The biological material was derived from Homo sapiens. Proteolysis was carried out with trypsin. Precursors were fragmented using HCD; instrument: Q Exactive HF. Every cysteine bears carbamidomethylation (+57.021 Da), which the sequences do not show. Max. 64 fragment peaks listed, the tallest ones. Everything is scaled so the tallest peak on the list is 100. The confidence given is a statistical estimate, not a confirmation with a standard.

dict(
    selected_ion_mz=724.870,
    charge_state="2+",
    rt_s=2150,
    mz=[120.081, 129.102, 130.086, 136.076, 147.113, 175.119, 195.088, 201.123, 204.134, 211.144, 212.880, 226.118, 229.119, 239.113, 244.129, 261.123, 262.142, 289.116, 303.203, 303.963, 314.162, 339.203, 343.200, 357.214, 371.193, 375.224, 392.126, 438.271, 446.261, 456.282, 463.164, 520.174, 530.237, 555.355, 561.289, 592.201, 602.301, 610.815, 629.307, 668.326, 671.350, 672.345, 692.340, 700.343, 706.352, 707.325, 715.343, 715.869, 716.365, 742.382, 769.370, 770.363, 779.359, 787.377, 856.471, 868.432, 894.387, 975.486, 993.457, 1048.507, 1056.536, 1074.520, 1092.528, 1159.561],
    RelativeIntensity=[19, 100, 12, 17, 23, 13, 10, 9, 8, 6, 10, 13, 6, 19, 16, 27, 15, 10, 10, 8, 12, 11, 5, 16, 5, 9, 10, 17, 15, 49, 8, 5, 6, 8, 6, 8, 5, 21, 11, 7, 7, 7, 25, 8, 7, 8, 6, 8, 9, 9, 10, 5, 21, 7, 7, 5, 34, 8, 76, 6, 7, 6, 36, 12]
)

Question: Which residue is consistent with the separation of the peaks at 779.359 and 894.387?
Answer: Difference 115.028, in line with aspartate (D) (residue mass 115.027).

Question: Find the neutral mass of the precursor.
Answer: In daltons, 1447.725, from (m/z − 1.00728) × 2.

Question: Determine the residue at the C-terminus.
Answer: K (lysine).

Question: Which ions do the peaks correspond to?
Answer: y1 (147.11); y2 (262.14); y3 (375.22); y4 (446.26); y5 (561.29); y6 (692.34); y7 (779.36); y8 (894.39); y9 (993.46); y10 (1092.53); y11^2+ (610.82); y12^2+ (668.33); b2 (229.12); b3 (357.21); b4 (456.28); b5 (555.36); b10 (1074.52); y1-H2O (129.10); y1-NH3 (130.09); y2-H2O (244.13); y11-NH3^2+ (602.30); b3-H2O (339.20); b4-H2O (438.27); a2 (201.12); precursor-H2O^2+ (715.87); precursor-NH3^2+ (716.37); int. DKV (343.20)

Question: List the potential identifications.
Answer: LDKVVDSMDALDK 99%

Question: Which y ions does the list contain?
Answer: y1, y2, y3, y4, y5, y6, y7, y8, y9, y10, y11 and y12.

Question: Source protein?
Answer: Large ribosomal subunit protein uL29m (MRPL47, Q9HD33), residues 132 to 144.